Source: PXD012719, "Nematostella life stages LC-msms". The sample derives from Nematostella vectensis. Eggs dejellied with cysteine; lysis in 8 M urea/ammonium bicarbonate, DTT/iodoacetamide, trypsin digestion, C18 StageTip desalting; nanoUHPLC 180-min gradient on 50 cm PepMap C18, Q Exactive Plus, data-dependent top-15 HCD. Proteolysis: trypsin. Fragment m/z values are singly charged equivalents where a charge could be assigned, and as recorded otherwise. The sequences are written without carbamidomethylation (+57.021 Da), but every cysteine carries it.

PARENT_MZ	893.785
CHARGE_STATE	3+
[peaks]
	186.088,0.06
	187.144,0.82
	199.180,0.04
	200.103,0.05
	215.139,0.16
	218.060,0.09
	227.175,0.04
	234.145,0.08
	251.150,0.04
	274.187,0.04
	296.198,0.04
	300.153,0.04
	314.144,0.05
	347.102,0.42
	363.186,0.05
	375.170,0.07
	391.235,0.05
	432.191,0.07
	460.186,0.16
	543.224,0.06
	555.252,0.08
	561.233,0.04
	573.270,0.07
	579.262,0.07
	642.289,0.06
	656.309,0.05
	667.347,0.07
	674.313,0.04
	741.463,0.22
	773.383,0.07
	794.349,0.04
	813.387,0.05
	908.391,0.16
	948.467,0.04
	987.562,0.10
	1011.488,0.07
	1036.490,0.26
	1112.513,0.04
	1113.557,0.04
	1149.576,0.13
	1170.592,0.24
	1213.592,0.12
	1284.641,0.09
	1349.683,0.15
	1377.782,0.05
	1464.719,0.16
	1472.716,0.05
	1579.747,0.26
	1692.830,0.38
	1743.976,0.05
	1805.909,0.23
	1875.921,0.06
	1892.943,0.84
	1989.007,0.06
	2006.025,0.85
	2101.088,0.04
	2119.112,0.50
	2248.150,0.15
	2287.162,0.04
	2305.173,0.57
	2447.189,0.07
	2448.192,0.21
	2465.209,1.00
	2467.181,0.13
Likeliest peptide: TICGEILSLLDDSLIKNSQSEESK
ID confidence: secure
Mods: only the fixed ones
Molecular formula: C112H191N29O44S
Calculated mass: 2678.3320 Da
Intensity explained: 81%
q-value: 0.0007
Protein: 14-3-3 domain-containing protein (NEMVEDRAFT_v1g104509, A7S4S2)
Position in protein: 96-119
Organism: Nematostella vectensis
Residues whose order the peaks leave open: T1-I2, S13-L14, S18-Q19, S20-E21, S23-K24
Annotated peaks: 234.145 (y2 +SK), 363.186 (y3 +E), 579.262 (y5 +SE), 794.349 (y7 +SQ), 908.391 (y8 +N), 1036.490 (y9 +K), 1149.576 (y10 +I), 1349.683 (y12 +SL), 1464.719 (y13 +D), 1579.747 (y14 +D), 1692.830 (y15 +L), 1805.909 (y16 +L), 1892.943 (y17 +S), 2006.025 (y18 +L), 2119.112 (y19 +I), 2248.150 (y20 +E), 2305.173 (y21 +G), 2465.209 (y22 +C), 215.139 (b2 +TI), 375.170 (b3 +C), 432.191 (b4 +G), 561.233 (b5 +E), 674.313 (b6 +I), 2101.088 (b19), 1875.921 (y17-NH3), 1989.007 (y18-NH3), 2287.162 (y21-H2O), 2447.189 (y22-H2O), 2448.192 (y22-NH3), 543.224 (b5-H2O), 656.309 (b6-H2O), 187.144 (a2), 199.180 (internal IL-CO), 218.060 (internal CG), 227.175 (internal IL), 300.153 (internal GEI), 347.102 (internal CGE), 460.186 (internal ICGE)